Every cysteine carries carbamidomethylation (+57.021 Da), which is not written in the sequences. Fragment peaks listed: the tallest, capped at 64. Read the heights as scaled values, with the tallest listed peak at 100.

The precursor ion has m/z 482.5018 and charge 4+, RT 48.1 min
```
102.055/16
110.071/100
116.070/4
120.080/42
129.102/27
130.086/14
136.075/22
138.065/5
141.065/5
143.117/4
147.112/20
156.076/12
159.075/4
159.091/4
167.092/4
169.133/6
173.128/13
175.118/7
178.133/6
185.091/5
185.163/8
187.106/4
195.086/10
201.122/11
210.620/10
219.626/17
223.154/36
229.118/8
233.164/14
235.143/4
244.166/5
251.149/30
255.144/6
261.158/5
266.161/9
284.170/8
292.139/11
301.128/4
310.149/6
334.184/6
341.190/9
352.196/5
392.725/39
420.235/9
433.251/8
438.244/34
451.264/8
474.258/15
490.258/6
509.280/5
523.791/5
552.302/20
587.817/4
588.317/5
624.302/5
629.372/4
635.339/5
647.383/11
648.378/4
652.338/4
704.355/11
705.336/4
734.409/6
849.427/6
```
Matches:
1. HITVPVHYVGAEDAPGHK [99%]
Modifications: none
Theoretical neutral mass: 1925.9748 Da
Precursor mass error: +1.7 ppm
Observed mass: 1925.978 Da
Cleavage: one end was not made by the enzyme
Residues whose order the peaks leave open: H1-I2, P5-V6
Assigned peaks:
Imm-H 110.071
b7(2+) 392.725
a2 223.154
y4 438.244
b2 251.149
y1-18 129.102
Imm-Y 136.075
y1 147.112
b10(2+) 552.302
y4(2+) 219.626
Imm-E 102.055
b8(2+) 474.258
y1-17 130.086
internal TV-28 173.128
internal TV 201.122
internal PGH 292.139
b6 647.383
internal GH 195.086
y2-18 266.161
y3 341.190
y4-18 420.235
y2 284.170
b4-18 433.251
b4 451.264
y5(2+) 255.144
b3-18 334.184
y6 624.302
b9(2+) 523.791
y5 509.280
b11(2+) isotope 588.317
b3 352.196
b11(2+) 587.817
internal GH-28 167.092
b6-18 629.372
internal HY 301.128
b12(2+) 652.338

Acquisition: Proteolysis: trypsin. Tandem mass spectra were obtained on Q Exactive by means of HCD fragmentation.